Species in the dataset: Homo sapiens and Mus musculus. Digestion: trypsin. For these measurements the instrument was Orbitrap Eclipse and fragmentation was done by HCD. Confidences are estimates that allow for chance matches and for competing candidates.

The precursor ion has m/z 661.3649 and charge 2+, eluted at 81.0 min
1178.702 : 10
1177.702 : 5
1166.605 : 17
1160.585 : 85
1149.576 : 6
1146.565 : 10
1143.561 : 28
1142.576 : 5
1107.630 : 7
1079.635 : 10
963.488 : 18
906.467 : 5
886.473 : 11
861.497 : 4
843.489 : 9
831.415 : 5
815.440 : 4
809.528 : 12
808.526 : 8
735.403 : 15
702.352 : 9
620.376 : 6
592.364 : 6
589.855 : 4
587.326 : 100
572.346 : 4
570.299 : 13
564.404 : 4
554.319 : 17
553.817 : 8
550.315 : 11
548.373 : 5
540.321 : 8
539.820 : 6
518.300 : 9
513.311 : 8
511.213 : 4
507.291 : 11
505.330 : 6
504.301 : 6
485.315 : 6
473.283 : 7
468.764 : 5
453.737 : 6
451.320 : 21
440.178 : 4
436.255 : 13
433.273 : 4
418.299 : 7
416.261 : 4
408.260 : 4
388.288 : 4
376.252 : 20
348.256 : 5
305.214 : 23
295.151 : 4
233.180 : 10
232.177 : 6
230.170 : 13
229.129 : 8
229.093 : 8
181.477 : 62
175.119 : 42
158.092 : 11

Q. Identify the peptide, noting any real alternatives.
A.
* (+304.21)-MALDNGGLAR [0.99]

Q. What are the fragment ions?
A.
y1-NH3	158.092
y1	175.119
int. NGG	229.093
y2-NH3	229.129
whole tag	305.214
a1	408.260
y4	416.261
b1	436.255
y5	473.283
b2	507.291
y6-NH3	570.299
y6	587.326
b3	620.376
y7	702.352
b4	735.403
y8	815.440
y9	886.473
b6	906.467
b7	963.488

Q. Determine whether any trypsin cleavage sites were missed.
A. No missed sites.

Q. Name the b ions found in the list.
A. b1, b2, b3, b4, b6 and b7.

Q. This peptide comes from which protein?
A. Inter alpha-trypsin inhibitor, heavy chain 4 (Itih4, A6X935, Mus musculus), residues 429 to 438.

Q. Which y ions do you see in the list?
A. y1, y4, y5, y6, y7, y8 and y9.